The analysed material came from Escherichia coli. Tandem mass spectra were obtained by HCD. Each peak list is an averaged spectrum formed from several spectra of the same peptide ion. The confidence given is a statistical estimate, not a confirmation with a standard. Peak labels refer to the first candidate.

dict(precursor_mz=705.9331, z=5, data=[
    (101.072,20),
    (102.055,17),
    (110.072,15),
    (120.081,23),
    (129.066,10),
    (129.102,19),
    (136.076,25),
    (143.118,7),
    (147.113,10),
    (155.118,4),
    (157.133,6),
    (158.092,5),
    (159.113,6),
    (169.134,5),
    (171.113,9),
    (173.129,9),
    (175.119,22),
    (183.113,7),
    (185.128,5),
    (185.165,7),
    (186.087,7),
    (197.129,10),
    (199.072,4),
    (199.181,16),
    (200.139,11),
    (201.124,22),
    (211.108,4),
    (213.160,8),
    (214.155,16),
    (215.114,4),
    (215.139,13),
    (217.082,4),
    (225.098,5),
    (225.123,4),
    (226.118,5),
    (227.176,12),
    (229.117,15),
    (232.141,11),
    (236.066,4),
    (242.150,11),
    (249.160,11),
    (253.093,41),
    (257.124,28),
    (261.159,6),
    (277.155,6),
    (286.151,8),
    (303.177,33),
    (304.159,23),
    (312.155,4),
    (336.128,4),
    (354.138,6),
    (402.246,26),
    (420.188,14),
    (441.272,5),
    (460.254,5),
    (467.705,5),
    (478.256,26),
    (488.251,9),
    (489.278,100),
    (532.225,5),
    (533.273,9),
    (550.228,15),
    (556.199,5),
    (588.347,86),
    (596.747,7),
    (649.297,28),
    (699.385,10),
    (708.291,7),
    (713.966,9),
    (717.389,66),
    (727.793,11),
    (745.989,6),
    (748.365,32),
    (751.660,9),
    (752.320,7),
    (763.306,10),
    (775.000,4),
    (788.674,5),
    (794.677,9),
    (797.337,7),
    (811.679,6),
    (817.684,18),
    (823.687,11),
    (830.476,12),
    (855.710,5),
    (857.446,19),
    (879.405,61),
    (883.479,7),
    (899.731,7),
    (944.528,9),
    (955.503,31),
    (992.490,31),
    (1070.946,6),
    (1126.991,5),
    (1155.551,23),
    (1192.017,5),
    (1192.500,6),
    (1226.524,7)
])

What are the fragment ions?
101.072 immonium Q, 102.055 immonium E, 110.072 immonium H, 120.081 immonium F, 129.066 AG internal, 143.118 VA-CO internal, 158.092 y1-NH3, 171.113 VA internal, 173.129 SL-CO internal, 175.119 y1, 183.113 SL-H2O internal, 199.072 ES-H2O internal, 200.139 AK internal, 201.124 SL internal, 211.108 EV-H2O internal, 214.155 QL-CO internal, 215.114 y2-NH3, 217.082 ES internal, 225.098 a2, 229.117 EV internal, 232.141 y2, 242.150 QL internal, 253.093 b2, 286.151 y3-NH3, 303.177 y3, 336.128 b3-H2O, 354.138 b3, 402.246 y4, 467.705 b8 2+, 489.278 y5, 532.225 b9 2+, 556.199 b5, 588.347 y6, 596.747 b10 2+, 699.385 y7-H2O, 713.966 b18 3+, 717.389 y7, 727.793 b12 2+, 751.660 b19 3+, 763.306 b13 2+, 794.677 b20 3+, 797.337 b7, 823.687 b21 3+, 830.476 y8, 1126.991 b19 2+, 1226.524 b21-NH3 2+

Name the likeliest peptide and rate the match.
DHTSDQLHEEFDAKDNQELESLNIEVSVAGR
Posterior probability: 99%

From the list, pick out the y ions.
y1, y2, y3, y4, y5, y6, y7 and y8.

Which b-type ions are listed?
b2, b3, b5, b7, b8, b9, b10, b12, b13, b18, b19, b20 and b21.

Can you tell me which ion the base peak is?
Peak at m/z 489.278, assigned y5: the last 5 residues (SVAGR), charge 1+.

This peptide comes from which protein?
Lysine--tRNA ligase, heat inducible (lysU, P0A8N5), residues 43 to 73.